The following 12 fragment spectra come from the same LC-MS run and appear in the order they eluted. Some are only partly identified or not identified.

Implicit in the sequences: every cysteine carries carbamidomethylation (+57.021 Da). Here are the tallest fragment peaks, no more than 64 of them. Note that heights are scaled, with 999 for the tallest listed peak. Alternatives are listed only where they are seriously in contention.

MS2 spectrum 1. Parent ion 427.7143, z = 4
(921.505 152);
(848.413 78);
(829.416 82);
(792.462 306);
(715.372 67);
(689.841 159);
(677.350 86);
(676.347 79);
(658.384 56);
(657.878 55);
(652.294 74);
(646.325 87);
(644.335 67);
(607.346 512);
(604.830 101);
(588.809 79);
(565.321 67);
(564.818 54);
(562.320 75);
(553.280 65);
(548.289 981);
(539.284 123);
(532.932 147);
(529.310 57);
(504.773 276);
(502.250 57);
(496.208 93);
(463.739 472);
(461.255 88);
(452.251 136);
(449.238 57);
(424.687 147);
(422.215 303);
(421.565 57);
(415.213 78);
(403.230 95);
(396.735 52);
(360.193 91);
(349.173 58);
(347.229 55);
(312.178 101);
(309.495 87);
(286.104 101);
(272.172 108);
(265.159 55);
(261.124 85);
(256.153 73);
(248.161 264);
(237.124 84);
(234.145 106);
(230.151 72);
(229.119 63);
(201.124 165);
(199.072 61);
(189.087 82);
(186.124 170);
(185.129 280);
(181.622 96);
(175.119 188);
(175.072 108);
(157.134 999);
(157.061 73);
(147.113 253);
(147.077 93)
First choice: VETSDEEIKDLHHR - fairly high
Peak identities:
- y1, 175.119
- a2, 201.124
- b2, 229.119
- y2, 312.178
- y6^2, 403.230
- y3, 449.238
- y4, 562.320
- y9^2, 588.809
- y10^2, 646.325
- y5, 677.350
- y11^2, 689.841
Likely interfering peptide: ALSSEGKPYVTK, charge 3, m/z 427.24; its peaks: y1 147.113, b2 185.129, y2 248.161, y3 347.229, y5 607.346, y7 792.462, y8 921.505

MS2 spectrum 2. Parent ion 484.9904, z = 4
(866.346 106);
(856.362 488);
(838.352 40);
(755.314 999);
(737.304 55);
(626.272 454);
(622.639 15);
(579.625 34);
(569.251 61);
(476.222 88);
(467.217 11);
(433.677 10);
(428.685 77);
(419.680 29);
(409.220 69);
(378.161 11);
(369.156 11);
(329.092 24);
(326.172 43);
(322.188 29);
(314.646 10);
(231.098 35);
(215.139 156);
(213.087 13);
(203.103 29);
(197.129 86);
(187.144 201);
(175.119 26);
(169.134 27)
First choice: AEEEERVPDEERPPVR - low
Peak identities:
- y1, 175.119
- y14^3, 579.625
- y15^3, 622.639
Likely interfering peptide: LTEGCSFR, charge 2, m/z 485.23; its peaks: b2 215.139, y2 322.188, y3 409.220, y4 569.251, y5 626.272, y6 755.314, y7 856.362

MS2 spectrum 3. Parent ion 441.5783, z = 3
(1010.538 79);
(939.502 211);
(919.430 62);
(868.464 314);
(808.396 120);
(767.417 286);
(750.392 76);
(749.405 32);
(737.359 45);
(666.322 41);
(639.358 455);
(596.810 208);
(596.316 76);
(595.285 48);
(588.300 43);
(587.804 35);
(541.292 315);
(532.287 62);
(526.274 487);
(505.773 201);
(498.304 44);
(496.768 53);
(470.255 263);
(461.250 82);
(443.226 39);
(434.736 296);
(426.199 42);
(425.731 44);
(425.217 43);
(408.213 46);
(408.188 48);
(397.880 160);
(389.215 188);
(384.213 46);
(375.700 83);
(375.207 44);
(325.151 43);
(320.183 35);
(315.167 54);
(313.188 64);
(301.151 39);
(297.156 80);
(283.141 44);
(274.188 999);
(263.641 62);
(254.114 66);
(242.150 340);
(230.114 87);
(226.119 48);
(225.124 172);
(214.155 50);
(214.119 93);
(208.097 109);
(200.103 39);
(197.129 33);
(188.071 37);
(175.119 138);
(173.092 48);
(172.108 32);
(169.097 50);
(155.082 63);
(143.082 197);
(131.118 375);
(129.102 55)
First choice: LQAAATQLHDVR - high
Peak identities:
- int AA, 143.082
- int AT-H2O, 155.082
- int QA-CO, 172.108
- int AT, 173.092
- y1, 175.119
- int QA, 200.103
- int AAA, 214.119
- a2, 214.155
- b2-NH3, 225.124
- int TQ, 230.114
- b2, 242.150
- y4^2, 263.641
- y2, 274.188
- int ATQ-H2O, 283.141
- int ATQ, 301.151
- b3, 313.188
- int AAAT, 315.167
- y5^2, 320.183
- y6-H2O^2, 375.207
- y6-NH3^2, 375.700
- y6^2, 384.213
- y3, 389.215
- y7-H2O^2, 425.731
- y7^2, 434.736
- y8-H2O^2, 461.250
- y8^2, 470.255
- y9-H2O^2, 496.768
- y9^2, 505.773
- y4, 526.274
- y10-H2O^2, 532.287
- y10^2, 541.292
- y11-H2O^2, 596.316
- y11-NH3^2, 596.810
- y5, 639.358
- y6-H2O, 749.405
- y6-NH3, 750.392
- y6, 767.417
- y7, 868.464
- y8, 939.502
- y9, 1010.538

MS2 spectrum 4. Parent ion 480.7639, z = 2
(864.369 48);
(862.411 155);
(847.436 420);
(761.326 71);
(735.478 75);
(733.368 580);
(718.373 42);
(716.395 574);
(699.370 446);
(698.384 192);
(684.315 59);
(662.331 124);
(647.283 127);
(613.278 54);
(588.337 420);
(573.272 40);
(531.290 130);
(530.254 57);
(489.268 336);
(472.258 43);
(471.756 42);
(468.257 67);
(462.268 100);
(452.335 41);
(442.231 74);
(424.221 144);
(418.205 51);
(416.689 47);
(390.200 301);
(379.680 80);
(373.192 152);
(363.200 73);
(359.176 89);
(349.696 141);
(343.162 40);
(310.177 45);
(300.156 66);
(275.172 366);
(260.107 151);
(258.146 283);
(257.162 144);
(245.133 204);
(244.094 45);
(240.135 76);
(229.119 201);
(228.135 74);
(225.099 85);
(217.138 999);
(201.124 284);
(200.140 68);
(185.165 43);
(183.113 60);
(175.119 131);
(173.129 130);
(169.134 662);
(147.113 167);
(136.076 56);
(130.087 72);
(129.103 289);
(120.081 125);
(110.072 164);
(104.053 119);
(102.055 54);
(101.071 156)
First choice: IMQVVDQK - high
Peak identities:
- imm Q, 101.071
- imm M, 104.053
- y1-H2O, 129.103
- y1-NH3, 130.087
- y1, 147.113
- int QV-CO, 200.140
- a2, 217.138
- int QV, 228.135
- int DQ, 244.094
- b2, 245.133
- y2-H2O, 257.162
- y2-NH3, 258.146
- int MQ, 260.107
- y2, 275.172
- int VDQ, 343.162
- y6-H2O^2, 349.696
- int MQV, 359.176
- b3, 373.192
- y3, 390.200
- y7^2, 424.221
- int QVVD, 442.231
- prec-H2O^2, 471.756
- b4, 472.258
- y4, 489.268
- y5, 588.337
- y6-H2O, 698.384
- y6-NH3, 699.370
- y6, 716.395
- y7, 847.436

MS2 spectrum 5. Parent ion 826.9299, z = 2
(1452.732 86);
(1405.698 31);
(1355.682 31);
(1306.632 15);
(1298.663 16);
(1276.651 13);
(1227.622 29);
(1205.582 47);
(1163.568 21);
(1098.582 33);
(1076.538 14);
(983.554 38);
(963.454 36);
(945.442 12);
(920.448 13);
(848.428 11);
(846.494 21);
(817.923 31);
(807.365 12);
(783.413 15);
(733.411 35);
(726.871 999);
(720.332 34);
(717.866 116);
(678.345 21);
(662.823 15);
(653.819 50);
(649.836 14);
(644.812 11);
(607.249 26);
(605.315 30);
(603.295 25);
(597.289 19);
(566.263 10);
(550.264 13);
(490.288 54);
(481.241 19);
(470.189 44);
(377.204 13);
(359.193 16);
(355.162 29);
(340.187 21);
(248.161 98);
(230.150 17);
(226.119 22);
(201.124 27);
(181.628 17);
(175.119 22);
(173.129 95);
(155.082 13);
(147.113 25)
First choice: SLPGAEDHIKDLETK - high
Peak identities:
- y1, 147.113
- int PG, 155.082
- a2, 173.129
- b2, 201.124
- int PGA, 226.119
- y2-H2O, 230.150
- y2, 248.161
- int PGAE, 355.162
- y3-H2O, 359.193
- y3, 377.204
- int PGAED, 470.189
- y4, 490.288
- y5, 605.315
- int PGAEDH, 607.249
- y11^2, 649.836
- y12^2, 678.345
- y13-H2O^2, 717.866
- y13^2, 726.871
- y6, 733.411
- y14^2, 783.413
- b8, 807.365
- prec-H2O^2, 817.923
- y7, 846.494
- b9, 920.448
- y8, 983.554
- y9, 1098.582
- b11, 1163.568
- y10, 1227.622
- b12, 1276.651
- y11, 1298.663
- y12, 1355.682
- b13, 1405.698
- y13, 1452.732

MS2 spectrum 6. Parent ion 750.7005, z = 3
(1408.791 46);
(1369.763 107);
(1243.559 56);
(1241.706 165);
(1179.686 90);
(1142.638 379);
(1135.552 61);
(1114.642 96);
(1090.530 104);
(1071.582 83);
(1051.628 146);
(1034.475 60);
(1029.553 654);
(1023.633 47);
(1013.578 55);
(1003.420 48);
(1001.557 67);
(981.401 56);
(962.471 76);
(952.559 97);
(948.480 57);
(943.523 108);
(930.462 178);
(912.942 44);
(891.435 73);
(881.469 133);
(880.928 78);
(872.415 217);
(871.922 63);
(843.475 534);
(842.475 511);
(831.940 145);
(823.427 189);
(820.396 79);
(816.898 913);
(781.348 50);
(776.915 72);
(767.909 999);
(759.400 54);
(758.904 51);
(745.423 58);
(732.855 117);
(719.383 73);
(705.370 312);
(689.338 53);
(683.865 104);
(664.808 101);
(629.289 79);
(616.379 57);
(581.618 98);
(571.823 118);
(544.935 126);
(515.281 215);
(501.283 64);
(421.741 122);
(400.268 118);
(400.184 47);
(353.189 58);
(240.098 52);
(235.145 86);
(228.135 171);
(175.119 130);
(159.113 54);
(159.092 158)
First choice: YVPGTSGPSNTVQAADPFTGAGR - fairly high
Peak identities:
- y1, 175.119
- a2, 235.145
- y7^2, 353.189
- y7, 705.370
- y8, 820.396
- y9, 891.435
- y10, 962.471
- y11, 1090.530
Likely interfering peptide: GAVLGRPTLSVQQTPEGSLLAR, charge 3, m/z 750.76; its peaks: b3 228.135, y6 616.379, y7 745.423, y8 842.475, y9 943.523, b10 952.559, b11 1051.628, y10 1071.582, b12 1179.686, b14 1408.791

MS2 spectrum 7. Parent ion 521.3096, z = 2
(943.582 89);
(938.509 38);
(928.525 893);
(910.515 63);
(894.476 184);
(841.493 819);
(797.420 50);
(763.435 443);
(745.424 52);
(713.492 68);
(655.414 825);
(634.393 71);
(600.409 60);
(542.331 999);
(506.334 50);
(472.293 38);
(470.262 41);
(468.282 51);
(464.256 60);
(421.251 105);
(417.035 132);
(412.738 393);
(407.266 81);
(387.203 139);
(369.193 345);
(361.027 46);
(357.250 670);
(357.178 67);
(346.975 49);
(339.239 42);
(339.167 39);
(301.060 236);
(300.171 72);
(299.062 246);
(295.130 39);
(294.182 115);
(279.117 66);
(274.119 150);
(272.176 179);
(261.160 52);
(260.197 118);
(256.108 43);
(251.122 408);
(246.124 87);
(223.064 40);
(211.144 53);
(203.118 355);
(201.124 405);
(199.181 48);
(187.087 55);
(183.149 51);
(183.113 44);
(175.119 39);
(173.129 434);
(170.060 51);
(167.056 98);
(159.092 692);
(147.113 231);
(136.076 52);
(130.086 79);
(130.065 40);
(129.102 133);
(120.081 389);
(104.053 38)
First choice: ISWLGQPLK - high
Peak identities:
- y1-H2O, 129.102
- y1-NH3, 130.086
- y1, 147.113
- imm W, 159.092
- a2, 173.129
- b2-H2O, 183.113
- int PL-CO, 183.149
- b2, 201.124
- int PL, 211.144
- int SW-CO, 246.124
- int SW-H2O, 256.108
- y2, 260.197
- int WL-CO, 272.176
- int SW, 274.119
- int WL, 300.171
- y3-H2O, 339.239
- y3, 357.250
- b3-H2O, 369.193
- b3, 387.203
- y7-NH3^2, 412.738
- y7^2, 421.251
- y4-NH3, 468.282
- y5, 542.331
- y6, 655.414
- y7, 841.493
- y8-H2O, 910.515
- y8, 928.525

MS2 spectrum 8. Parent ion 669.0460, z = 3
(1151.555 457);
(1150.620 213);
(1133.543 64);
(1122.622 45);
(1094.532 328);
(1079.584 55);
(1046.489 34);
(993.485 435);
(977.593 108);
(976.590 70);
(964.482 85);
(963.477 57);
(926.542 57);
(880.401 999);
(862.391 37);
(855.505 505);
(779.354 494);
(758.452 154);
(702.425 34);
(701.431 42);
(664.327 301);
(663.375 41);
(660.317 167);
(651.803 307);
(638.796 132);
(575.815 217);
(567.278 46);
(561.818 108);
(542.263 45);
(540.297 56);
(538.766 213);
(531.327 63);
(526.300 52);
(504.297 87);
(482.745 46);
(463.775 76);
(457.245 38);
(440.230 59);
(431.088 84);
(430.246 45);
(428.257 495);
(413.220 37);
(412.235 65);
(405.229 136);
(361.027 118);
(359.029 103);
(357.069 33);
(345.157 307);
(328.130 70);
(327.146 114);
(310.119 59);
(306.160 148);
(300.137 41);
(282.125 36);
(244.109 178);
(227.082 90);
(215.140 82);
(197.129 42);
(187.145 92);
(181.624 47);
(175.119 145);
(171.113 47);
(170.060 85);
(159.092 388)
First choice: DSDKRPPLGLAPGGLSLVGR - fairly high
Peak identities:
- y1, 175.119
- y9^2, 428.257
- y10^2, 463.775
- y5, 531.327
- b10^2, 540.297
- b11^2, 575.815
- prec-NH3^3, 663.375
- y7, 701.431
- y15^2, 702.425
- y8, 758.452
- y9, 855.505
- y10, 926.542
- b10, 1079.584
- a11, 1122.622
- b11, 1150.620

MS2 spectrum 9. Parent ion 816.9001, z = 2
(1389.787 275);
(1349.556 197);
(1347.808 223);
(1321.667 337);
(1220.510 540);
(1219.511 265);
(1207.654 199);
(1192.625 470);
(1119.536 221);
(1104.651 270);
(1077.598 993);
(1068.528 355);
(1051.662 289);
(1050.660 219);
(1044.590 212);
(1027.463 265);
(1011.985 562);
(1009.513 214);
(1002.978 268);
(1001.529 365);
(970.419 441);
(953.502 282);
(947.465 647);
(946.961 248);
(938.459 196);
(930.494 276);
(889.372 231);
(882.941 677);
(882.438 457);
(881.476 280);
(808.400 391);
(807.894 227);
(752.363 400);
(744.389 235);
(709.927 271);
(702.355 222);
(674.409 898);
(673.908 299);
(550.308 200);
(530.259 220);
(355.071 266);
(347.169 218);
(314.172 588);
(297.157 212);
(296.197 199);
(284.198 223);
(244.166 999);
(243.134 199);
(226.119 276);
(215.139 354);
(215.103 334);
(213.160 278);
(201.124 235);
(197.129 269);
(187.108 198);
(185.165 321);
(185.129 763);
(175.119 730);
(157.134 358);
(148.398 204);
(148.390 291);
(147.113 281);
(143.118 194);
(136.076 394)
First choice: QGDMSLASVLTPEER - fairly high
Peak identities:
- y1, 175.119
- y4, 530.259
- y6, 744.389
- prec-H2O^2, 807.894
- prec-H2O^2+i, 808.400
- y8, 930.494
- y9, 1001.529

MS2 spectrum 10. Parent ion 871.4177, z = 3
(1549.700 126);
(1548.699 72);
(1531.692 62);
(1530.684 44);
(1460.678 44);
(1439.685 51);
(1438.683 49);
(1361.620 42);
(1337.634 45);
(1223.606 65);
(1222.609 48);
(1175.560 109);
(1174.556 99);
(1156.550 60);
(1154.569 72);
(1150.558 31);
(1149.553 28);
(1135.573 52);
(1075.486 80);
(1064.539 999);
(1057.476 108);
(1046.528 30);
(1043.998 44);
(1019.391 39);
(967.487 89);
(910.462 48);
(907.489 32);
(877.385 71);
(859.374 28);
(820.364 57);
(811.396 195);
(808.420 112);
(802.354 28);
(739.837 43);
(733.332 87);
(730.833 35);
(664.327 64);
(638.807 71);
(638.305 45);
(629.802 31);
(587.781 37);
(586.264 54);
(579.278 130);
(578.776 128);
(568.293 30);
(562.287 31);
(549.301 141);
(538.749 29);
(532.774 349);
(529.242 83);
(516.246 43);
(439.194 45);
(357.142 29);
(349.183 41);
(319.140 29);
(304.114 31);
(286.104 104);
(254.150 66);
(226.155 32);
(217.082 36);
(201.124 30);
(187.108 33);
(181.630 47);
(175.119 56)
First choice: DVSHFFSGPTVTDSAPGVFDSISSR - high
Peak identities:
- y1, 175.119
- a2, 187.108
- int TV, 201.124
- int TD, 217.082
- int PGV, 254.150
- int TDS-H2O, 286.104
- int TDS, 304.114
- y3, 349.183
- b4, 439.194
- int PGVFD, 516.246
- b10-H2O^2, 529.242
- y10^2, 532.774
- y5, 549.301
- y11^2, 568.293
- b11-H2O^2, 578.776
- b11-H2O^2+i, 579.278
- b5, 586.264
- b11^2, 587.781
- b12^2, 638.305
- y6, 664.327
- b6, 733.332
- b7-H2O, 802.354
- y7, 811.396
- b7, 820.364
- b8-H2O, 859.374
- b8, 877.385
- y8, 910.462
- y9, 967.487
- y10-H2O, 1046.528
- b10-H2O, 1057.476
- y10, 1064.539
- b10, 1075.486
- y11, 1135.573
- b11-H2O, 1156.550
- b11, 1174.556
- b11+i, 1175.560
- y12, 1222.609
- y12+i, 1223.606
- y13, 1337.634
- y14, 1438.683
- y14+i, 1439.685
- b15-H2O, 1530.684
- b15-H2O+i, 1531.692
- b15, 1548.699
- b15+i, 1549.700

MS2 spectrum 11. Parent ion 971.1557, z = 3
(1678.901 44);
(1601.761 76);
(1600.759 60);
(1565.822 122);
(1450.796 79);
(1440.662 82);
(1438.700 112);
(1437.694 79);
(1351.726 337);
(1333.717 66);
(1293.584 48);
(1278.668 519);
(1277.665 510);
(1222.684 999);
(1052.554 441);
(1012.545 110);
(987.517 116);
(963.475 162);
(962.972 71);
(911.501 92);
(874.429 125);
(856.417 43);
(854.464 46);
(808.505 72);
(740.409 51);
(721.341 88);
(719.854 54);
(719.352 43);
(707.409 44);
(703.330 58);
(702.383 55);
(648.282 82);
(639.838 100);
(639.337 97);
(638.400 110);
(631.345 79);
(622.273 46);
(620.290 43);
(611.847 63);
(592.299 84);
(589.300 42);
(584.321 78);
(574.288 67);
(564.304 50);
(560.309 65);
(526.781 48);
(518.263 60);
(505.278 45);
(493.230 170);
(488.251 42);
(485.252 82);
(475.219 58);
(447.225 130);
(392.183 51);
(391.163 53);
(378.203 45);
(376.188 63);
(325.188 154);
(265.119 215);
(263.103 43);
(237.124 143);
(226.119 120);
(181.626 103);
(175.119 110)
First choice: FDIALAAGDIPVQYCPQPTNGVVYFR - high
Peak identities:
- y1, 175.119
- b2, 263.103
- int PVQ, 325.188
- b3, 376.188
- b4, 447.225
- y3, 485.252
- int PVQY, 488.251
- y9-NH3^2, 518.263
- y9^2, 526.781
- b5, 560.309
- y4, 584.321
- b6, 631.345
- y11^2, 639.337
- y11^2+i, 639.838
- int PVQYC, 648.282
- b7, 702.383
- y12^2, 719.352
- y12^2+i, 719.854
- y6, 740.409
- b9-H2O, 856.417
- b9, 874.429
- y16^2, 962.972
- y16^2+i, 963.475
- b10, 987.517
- y9, 1052.554
- y11, 1277.665
- y11+i, 1278.668
- y12, 1437.694
- y12+i, 1438.700
- y13, 1600.759
- y13+i, 1601.761
Likely interfering peptide: TYLDVEPITGFTLQFAK, charge 2, m/z 972.02; its peaks: b2 265.119, b3 378.203, b4 493.230, b5 592.299, y6 707.409, b6 721.341, y8 911.501, y9 1012.545, y11 1222.684, y12 1351.726, y13 1450.796, y14 1565.822, y15 1678.901

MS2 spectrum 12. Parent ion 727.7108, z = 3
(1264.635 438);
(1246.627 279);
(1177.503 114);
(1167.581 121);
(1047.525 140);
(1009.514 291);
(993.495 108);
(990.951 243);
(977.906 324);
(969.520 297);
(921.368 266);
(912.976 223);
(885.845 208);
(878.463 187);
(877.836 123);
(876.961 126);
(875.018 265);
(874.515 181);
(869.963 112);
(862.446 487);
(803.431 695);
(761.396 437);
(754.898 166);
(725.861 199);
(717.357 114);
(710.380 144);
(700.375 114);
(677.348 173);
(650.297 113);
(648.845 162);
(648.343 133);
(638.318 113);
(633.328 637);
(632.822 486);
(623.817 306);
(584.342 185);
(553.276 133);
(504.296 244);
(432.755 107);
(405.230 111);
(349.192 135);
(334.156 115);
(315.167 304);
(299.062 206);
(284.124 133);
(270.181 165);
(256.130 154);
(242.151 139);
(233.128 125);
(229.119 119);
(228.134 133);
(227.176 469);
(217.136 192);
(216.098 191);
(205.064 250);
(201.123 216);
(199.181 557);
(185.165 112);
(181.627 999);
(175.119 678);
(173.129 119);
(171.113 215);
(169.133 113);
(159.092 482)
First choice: GLVSQVFWPGTFTQEVMVR - high
Peak identities:
- imm W, 159.092
- b2, 171.113
- y1, 175.119
- int PGT, 256.130
- b3, 270.181
- int VSQ, 315.167
- y3, 405.230
- y4, 504.296
- b6, 584.342
- y11-H2O^2, 623.817
- y11^2, 632.822
- y11^2+i, 633.328
- y12^2, 725.861
- y6, 761.396
- y7, 862.446
- y8, 1009.514
- y10, 1167.581
- y11-H2O, 1246.627
- y11, 1264.635

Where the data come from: Taxon: Cricetulus griseus. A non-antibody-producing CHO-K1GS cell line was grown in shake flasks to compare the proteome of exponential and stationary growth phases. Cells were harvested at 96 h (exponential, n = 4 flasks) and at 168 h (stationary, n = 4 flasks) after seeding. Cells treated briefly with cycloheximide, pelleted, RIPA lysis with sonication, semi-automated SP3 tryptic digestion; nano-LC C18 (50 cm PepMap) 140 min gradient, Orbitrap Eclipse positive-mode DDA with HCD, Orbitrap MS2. Experimental condition: strain: CHO-K1GS (non-antibody producing); material: cell pellet; medium: CD FortiCHO with 4 mM L-glutamine; treatment: cycloheximide before harvest; dose: 100 µg/ml for 5 min; time: 96 h (exponential phase). The proteins underwent trypsin digestion. Fragmentation by HCD; spectra measured on Orbitrap Eclipse.